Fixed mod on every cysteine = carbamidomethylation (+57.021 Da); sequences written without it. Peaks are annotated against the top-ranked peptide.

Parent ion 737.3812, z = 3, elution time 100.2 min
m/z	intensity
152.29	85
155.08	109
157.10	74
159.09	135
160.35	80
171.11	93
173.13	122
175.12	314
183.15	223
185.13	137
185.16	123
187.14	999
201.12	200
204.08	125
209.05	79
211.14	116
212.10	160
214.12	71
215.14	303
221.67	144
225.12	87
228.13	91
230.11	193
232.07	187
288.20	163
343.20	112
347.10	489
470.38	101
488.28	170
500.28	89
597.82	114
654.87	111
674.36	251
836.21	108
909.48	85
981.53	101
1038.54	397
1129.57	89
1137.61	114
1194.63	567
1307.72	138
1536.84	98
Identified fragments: y1 +R (175.12), y4 +ALE (488.28), y5 +W (674.36), y8 +GHL (981.53), y9 +G (1038.54), y10 +V (1137.61), y11 +G (1194.63), y11^2 (597.82), y12 +L (1307.72), y15 +GTA (1536.84), b2 +TL (215.14), y18-18^2 (909.48), a2 (187.14), internal-GV (157.10), internal-IG (171.11), internal-AL (185.13), internal-CA-28 (204.08), internal-GTA-18 (212.10), internal-GVG (214.12), internal-GTA (230.11), internal-CA (232.07), internal-IGTA (343.20), internal-CAD (347.10), imm. W (159.09)
Potential peptides:
- TLCADIGTALGVGGHLWALER - 0.99
PTMs: only the fixed ones
Elemental formula: C97H156N28O29S
Calculated monoisotopic mass: 2209.1314 Da
Mass error: -4.3 ppm
Matched intensity: 72%
Bond coverage: 10 of 20
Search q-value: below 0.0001
Species: Nitrospira moscoviensis
Measured neutral mass: 2209.122 Da
Order taken from the database: T1-L2, C3-I6, G7-A9, G14-L16, A18-E20

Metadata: The material is from Nitrospira moscoviensis. Conditions of this sample: run type: fraction series; strain: M-1; genome: NZ_CP011801.1; material: cells; medium: NOB mineral salts medium with nitrite; setting: membrane bioreactor, steady state; extract: soluble protein fraction, high pH reversed-phase fractionated; fraction: high pH fraction 8. Proteins were proteolysed with trypsin. MS/MS acquired on Q Exactive.